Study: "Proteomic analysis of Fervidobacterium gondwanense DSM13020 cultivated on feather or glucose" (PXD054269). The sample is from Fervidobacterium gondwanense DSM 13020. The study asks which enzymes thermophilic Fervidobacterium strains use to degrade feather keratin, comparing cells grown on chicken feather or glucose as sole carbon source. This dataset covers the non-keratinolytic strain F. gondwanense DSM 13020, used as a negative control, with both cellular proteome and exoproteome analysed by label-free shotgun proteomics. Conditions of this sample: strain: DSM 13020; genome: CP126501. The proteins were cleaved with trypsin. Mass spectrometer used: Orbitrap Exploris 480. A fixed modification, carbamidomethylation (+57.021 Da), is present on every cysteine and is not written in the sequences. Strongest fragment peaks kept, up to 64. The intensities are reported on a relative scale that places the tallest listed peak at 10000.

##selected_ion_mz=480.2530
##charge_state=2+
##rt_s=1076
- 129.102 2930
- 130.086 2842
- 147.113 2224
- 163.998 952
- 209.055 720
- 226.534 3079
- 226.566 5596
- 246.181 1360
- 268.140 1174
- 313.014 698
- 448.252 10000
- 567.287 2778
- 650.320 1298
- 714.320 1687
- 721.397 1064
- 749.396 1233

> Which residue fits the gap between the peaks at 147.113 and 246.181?
It works out to 99.068, which fits valine (V) (residue mass 99.068).

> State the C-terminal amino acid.
Lysine (K).

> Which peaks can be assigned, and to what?
147.11 y1 +K | 246.18 y2 +V | 268.14 b2 +[Gln->pyro-Glu]-QR | 567.29 b5 +VAE | 714.32 b6 +M[Oxidation] | 129.10 y1-H2O | 130.09 y1-NH3 | 650.32 b6-CH4SO | 749.40 b7-CH4SO | 448.25 prec-CH4SO^2

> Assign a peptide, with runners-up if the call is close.
1. [Gln->pyro-Glu]-QRVAEM[Oxidation]VK (confidence 99%)

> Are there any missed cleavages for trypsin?
The count is 1, after R2.

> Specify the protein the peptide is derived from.
Peptide/nickel transport system substrate-binding protein (SAMN02745226_00706, A0A1M7SBG3), residues 455 to 462.

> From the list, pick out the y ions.
y1 and y2.

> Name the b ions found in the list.
b2, b5 and b6.